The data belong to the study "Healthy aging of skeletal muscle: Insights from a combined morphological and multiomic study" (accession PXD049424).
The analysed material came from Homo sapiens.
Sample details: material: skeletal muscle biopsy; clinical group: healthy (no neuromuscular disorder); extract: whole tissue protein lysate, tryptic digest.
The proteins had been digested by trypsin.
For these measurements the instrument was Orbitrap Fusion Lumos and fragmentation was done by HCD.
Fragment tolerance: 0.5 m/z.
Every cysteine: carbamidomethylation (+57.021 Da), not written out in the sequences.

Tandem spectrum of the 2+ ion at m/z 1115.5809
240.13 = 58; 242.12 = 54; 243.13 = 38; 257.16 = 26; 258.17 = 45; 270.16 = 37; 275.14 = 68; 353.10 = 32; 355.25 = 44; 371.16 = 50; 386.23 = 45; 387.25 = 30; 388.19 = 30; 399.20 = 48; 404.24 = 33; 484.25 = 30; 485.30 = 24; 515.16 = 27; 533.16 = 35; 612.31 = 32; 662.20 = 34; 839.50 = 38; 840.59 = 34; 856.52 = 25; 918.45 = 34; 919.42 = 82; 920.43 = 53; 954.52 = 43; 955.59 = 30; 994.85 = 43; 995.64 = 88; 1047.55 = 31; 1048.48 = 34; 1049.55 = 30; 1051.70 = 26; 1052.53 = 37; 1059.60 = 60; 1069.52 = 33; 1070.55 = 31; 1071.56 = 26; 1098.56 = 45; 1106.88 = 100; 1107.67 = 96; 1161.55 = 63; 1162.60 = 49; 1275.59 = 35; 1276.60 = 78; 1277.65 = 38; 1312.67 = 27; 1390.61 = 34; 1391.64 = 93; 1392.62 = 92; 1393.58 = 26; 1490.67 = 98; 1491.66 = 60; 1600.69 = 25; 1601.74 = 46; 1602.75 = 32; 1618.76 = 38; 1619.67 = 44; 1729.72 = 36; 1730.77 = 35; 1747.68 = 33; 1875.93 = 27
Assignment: IKLEQQVDDLEGSLEQ[Deamidated]EKK [high, 99%]
PTMs: deamidation on Q16
Mass error: +4.3 ppm
Bonds covered: 14 of 18
Observed mass: 2229.147 Da
Order not fixed by the main ion series: I1-K2, G12-L14
Assignments: 242.12 = b2; 257.16 = y2-H2O; 275.14 = y2; 355.25 = b3; 404.24 = y3; 484.25 = b4; 515.16 = y4-H2O; 533.16 = y4; 612.31 = b5; 662.20 = y5; 839.50 = b7; 919.42 = y8; 920.43 = y8 M+1; 954.52 = b8; 955.59 = b8 M+1; 994.85 = y17²⁺; 1048.48 = y9; 1069.52 = b9; 1106.88 = parent-H2O²⁺; 1161.55 = y10; 1162.60 = y10 M+1; 1276.60 = y11; 1277.65 = y11 M+1; 1391.64 = y12; 1392.62 = y12 M+1; 1490.67 = y13; 1491.66 = y13 M+1; 1600.69 = y14-H2O; 1618.76 = y14; 1619.67 = y14 M+1; 1875.93 = y16